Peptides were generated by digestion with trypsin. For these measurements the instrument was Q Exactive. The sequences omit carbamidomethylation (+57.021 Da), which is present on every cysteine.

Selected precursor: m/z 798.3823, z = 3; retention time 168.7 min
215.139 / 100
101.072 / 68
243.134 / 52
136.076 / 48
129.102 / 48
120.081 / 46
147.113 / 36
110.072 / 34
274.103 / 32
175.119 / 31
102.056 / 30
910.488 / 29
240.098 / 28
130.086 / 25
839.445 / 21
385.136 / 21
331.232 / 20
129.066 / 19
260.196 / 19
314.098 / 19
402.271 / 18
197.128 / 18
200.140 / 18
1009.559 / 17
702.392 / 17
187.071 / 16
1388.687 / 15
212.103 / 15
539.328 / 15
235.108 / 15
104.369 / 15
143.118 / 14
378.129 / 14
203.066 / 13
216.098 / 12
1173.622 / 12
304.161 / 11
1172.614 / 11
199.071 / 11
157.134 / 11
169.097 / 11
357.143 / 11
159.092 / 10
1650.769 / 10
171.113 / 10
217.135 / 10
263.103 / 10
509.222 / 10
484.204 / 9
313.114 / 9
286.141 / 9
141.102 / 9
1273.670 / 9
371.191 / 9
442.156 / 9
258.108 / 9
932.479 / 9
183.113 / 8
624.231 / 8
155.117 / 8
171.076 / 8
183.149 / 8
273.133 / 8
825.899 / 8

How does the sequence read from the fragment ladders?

In neutral form, the 3+ precursor at m/z 798.3823 has a mass of 2392.125 Da.

y-ion series, C-terminus onward, starting at 19.018 (water plus a proton):
y1 147.113: +128.095 = K
y2 260.196: +113.083 = L/I
y3 331.232: +71.036 = A
y4 402.271: +71.039 = A
y5 539.328: +137.057 = H
y6 702.392: +163.064 = Y
y7 839.445: +137.053 = H
y8 910.488: +71.043 = A
y9 1009.559: +99.071 = V
y10 1172.614: +163.055 = Y
y11 1273.670: +101.056 = T
y12 1388.687: +115.017 = D
y14 1650.769: +262.082 = possibly D + F, or D + M(+15.99), or M + M (order not shown)
Subtract the last y ion from the whole peptide (MH+): 742.36 = an unresolved gap

The b series is read from the N-terminus and starts from a proton (1.007):
b2 243.134: +242.127 = possibly E + L/I, or K + N (order not shown)
b3 371.191: +128.057 = Q

Across the two ladders, b 371.191 to the complement of y 1650.769: 372.18 = an unresolved gap

From these steps alone: {242.127}Q{372.18}{262.082}DTYVAHYHAALK. Leu and Ile weigh the same, so both are written L.

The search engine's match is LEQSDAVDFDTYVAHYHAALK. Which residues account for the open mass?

- LE: calculated 242.127, observed 242.127
- SDAV: calculated 372.164, observed 372.18
- DF: calculated 262.095, observed 262.082
Whole peptide: calculated 2392.134 Da, measured 2392.125.

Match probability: 0.99
Labelled peaks: y1 (147.113) | y2 (260.196) | y3 (331.232) | y4 (402.271) | y5 (539.328) | y6 (702.392) | y7 (839.445) | y8 (910.488) | y9 (1009.559) | y10 (1172.614) | y11 (1273.670) | y12 (1388.687) | y14 (1650.769) | y14 2+ (825.899) | b2 (243.134) | b3 (371.191) | y1-H2O (129.102) | y1-NH3 (130.086) | a2 (215.139) | internal AV-CO (143.118) | internal AV (171.113) | internal DA (187.071) | internal SD (203.066) | internal QS (216.098) | internal DF-CO (235.108) | internal EQ-H2O (240.098) | internal EQ (258.108) | internal DF (263.103) | internal SDA (274.103) | internal DAV (286.141) | internal DFD (378.129) | internal AHYH (509.222) | imm Q (101.072) | imm E (102.056) | imm H (110.072) | imm F (120.081) | imm Y (136.076) | y10 isotope (1173.622)